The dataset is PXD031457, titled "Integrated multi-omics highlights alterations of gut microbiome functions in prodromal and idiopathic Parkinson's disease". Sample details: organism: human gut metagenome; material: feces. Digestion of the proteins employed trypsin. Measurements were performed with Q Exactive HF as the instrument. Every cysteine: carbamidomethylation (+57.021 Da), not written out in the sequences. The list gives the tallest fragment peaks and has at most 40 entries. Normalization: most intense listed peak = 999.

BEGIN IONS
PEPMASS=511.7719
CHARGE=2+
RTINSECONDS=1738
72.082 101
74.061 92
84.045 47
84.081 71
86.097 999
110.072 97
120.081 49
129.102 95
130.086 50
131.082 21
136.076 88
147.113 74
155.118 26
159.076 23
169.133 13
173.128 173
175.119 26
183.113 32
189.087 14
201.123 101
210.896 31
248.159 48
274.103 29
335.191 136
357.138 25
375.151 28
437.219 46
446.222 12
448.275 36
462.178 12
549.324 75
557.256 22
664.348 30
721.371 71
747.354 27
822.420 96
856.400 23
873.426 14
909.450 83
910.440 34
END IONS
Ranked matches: {"ISTGDTISTK": 0.99}
Mods: none; Share of listed intensity explained: 79%; Cleavages seen: 9 of 9; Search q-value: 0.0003; Residues the ladder does not order: none
Peak identities: y1 at 147.113, y2 at 248.159, y3 at 335.191, y4 at 448.275, y5 at 549.324, y6 at 664.348, y7 at 721.371, y8 at 822.420, y9 at 909.450, b2 at 201.123, y1-H2O at 129.102, y1-NH3 at 130.086, y9-H2O(2+) at 446.222, b2-H2O at 183.113, b6-H2O at 557.256, a2 at 173.128, int(TG-CO) at 131.082, int(TG) at 159.076, int(ST) at 189.087, int(TGD) at 274.103, int(TGDT) at 375.151, imm. T at 74.061, imm. K-NH3 at 84.081, imm. L/I at 86.097